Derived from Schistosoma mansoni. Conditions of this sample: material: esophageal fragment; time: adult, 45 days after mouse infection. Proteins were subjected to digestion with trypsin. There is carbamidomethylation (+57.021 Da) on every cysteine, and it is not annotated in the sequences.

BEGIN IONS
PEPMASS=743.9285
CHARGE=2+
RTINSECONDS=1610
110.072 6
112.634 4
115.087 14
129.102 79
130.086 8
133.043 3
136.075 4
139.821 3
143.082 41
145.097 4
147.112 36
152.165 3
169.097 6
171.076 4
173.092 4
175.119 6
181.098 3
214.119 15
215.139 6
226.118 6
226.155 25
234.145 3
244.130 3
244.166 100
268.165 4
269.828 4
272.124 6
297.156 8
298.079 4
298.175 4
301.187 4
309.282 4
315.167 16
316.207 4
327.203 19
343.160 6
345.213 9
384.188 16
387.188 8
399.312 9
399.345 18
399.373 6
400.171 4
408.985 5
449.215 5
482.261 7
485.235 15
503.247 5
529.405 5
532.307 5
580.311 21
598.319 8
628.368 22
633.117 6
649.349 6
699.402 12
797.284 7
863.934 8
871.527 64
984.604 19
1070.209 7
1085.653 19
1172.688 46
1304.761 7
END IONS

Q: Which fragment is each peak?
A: y2 244.17, y1-H2O 129.10, y8 871.53, y11 1172.69, b2 143.08, y1 147.11, y2-H2O 226.16, y6-H2O 628.37, y3-H2O 327.20, y9 984.60, y10 1085.65, b5-H2O 384.19, b4 315.17, b6-H2O 485.24, b3 214.12, a2 115.09, y14-H2O 2+ 699.40, y3 345.21, b7-H2O 598.32, y1-NH3 130.09, b4-H2O 297.16, internal AAT-H2O 226.12, internal TI 215.14, b6 503.25, internal AT 173.09, internal PTV 298.18, internal AT-CO 145.10, internal AAT 244.13

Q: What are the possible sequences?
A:
- AAATSTIKPTVTTPK	0.99

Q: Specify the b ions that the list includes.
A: b2, b3, b4 and b6.

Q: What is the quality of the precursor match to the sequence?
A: From the calculated m/z, 743.9274, an error of +1.5 ppm follows.

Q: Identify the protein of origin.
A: MEG-14 (Q8ITD5), residues 58 to 72; it is shared, with other genes numbering 9.

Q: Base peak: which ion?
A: The signal at m/z 244.166 is annotated y2: the last 2 residues (PK), charge 1+.